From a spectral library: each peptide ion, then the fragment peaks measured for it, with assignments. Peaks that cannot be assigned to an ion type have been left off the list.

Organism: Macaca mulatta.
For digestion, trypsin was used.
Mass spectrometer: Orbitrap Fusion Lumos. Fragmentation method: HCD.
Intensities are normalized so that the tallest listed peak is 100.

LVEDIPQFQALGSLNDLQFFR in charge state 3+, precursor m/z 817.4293
175.118 14 y(1)
185.165 39 a(2)
201.123 8 int SL
213.159 26 b(2)
226.119 27 int PQ
245.077 8 int ED
276.134 12 int QF
322.188 11 y(2)
342.201 11 b(3)
344.146 9 int VED
347.172 7 int FQA
358.161 9 int EDI
373.187 13 int PQF
457.230 43 b(4)
469.256 20 y(3)
501.247 29 int PQFQ
542.319 17 a(5)
570.314 31 b(5)
572.284 25 int PQFQA
597.315 19 y(4)
685.367 13 int PQFQAL
710.399 28 y(5)
795.425 9 b(7)
825.426 20 y(6)
932.479 10 y(16)-NH3²⁺
939.470 63 y(7)
1052.554 23 y(8)
1139.588 21 y(9)
1178.601 12 y(10)-H2O
1179.586 13 y(10)-NH3
1196.605 100 y(10)
1309.688 31 y(11)
1380.728 26 y(12)
1655.845 8 y(14)
P(correct): 0.99

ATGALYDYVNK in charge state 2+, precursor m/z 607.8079
129.102 18 y(1)-H2O
136.076 10 immonium Y
145.097 32 a(2)
147.113 10 y(1)
155.082 11 b(2)-H2O
173.092 28 b(2)
212.103 52 b(3)-H2O
230.114 23 b(3)
261.157 39 y(2)
273.156 21 a(4)
301.151 29 b(4)
360.226 15 y(3)
442.162 10 int YDY
523.290 24 y(4)
638.316 32 y(5)
801.381 100 y(6)
914.464 56 y(7)
985.501 18 y(8)
1042.522 68 y(9)
P(correct): 0.99

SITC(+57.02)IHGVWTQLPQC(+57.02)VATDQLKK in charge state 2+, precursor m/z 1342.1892
462.204 14 b(4)
516.350 24 y(4)
712.345 32 b(6)
732.427 22 y(6)
769.370 40 b(7)
803.456 19 y(7)
868.436 80 b(8)
1054.516 18 b(9)
1062.558 17 y(9)
1283.621 24 b(11)
1284.618 33 b(11) iso1
1287.674 90 y(11)
1288.671 100 y(11) iso1
1333.676 19 parent-NH3²⁺
1396.704 59 b(12)
1397.705 84 b(12) iso1
1815.948 20 y(15)
1816.948 42 y(15) iso1
P(correct): 0.99

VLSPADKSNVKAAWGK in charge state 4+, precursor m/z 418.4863
157.097 33 int SP-CO
159.091 14 immonium W
169.097 12 int PA
173.128 42 int LS-CO
185.092 22 int SP
185.165 64 a(2)
186.123 12 y(2)-H2O
201.125 18 int LS
204.134 21 y(2)
213.159 13 b(2)
390.212 14 y(3)
457.919 100 y(13)³⁺
461.254 27 y(4)
486.930 30 y(14)³⁺
532.288 46 y(5)
544.813 13 y(10)²⁺
602.326 24 y(11)²⁺
629.344 14 y(12)-NH3²⁺
637.845 32 y(12)²⁺
638.347 39 y(12)²⁺ iso1
660.386 21 y(6)
686.375 49 y(13)²⁺
960.532 19 y(9)
P(correct): 0.99